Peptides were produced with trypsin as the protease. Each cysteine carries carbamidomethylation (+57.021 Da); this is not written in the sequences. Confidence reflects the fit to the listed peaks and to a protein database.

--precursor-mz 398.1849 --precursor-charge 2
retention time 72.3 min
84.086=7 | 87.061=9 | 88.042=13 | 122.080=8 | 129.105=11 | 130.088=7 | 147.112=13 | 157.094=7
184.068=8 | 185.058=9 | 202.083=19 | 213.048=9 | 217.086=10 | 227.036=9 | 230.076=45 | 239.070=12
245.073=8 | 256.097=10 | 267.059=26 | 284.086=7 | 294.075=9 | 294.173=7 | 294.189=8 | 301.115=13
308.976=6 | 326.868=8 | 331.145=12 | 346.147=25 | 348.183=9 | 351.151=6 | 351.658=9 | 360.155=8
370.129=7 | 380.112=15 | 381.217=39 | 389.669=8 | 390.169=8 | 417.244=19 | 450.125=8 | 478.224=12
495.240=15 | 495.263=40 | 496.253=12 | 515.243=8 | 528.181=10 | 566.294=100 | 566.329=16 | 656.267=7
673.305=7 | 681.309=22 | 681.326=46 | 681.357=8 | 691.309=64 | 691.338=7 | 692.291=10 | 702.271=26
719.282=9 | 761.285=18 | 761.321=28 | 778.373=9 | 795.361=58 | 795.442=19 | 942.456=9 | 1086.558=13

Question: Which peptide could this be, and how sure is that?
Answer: NDANSFK
Posterior probability: 98%

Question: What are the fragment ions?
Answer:
ion	m/z
y1-NH3	130.088
y1	147.112
a2	202.083
b2-NH3	213.048
b2	230.076
b3-NH3	284.086
b3	301.115
y3	381.217
p-NH3^2+	389.669
y4-NH3	478.224
y4	495.263
y5	566.294
y6	681.326
p	795.361

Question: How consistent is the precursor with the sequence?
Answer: The calculated value is m/z 398.1852, and the resulting error is -0.8 ppm.

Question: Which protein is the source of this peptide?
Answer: CagF protein (cagF, E0WJY9, Helicobacter pylori), residues 137 to 143.

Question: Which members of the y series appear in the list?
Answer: y1, y3, y4, y5 and y6.

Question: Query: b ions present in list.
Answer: b2 and b3.